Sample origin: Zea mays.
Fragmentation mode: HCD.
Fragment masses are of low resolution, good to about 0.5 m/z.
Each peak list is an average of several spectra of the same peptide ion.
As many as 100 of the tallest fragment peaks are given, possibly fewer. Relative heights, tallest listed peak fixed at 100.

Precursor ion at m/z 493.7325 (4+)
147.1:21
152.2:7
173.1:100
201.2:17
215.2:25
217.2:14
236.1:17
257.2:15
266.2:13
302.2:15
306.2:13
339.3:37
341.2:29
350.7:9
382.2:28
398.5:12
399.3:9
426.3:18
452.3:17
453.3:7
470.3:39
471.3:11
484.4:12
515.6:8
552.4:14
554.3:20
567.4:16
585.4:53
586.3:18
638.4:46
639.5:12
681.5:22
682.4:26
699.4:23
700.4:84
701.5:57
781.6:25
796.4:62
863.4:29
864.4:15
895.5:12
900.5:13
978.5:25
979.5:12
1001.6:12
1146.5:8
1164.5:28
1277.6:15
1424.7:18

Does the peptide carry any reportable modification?
The answer is no.

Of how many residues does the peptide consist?
Residues: 17.

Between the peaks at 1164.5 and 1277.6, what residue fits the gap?
The difference is 113.1, which corresponds to leucine or isoleucine (L/I), residue mass 113.1.

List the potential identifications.
ITVPHFLGEDYDDEGHK (99%)

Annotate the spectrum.
700.4 [y6], 585.4 [y5], 470.3 [y4], 339.3 [b6-H2O^2], 863.4 [y7], 341.2 [y3], 1164.5 [y10], 682.4 [y6-H2O], 781.6 [y13^2], 978.5 [y8], 215.2 [b2], 147.1 [y1], 554.3 [y9^2], 586.3 [y5 iso1], 1424.7 [y12], 452.3 [y4-H2O], 567.4 [y5-H2O], 864.4 [y7 iso1], 1277.6 [y11], 266.2 [y2-H2O], 979.5 [y8 iso1], 471.3 [y4 iso1], 350.7 [y6^2], 1146.5 [y10-H2O]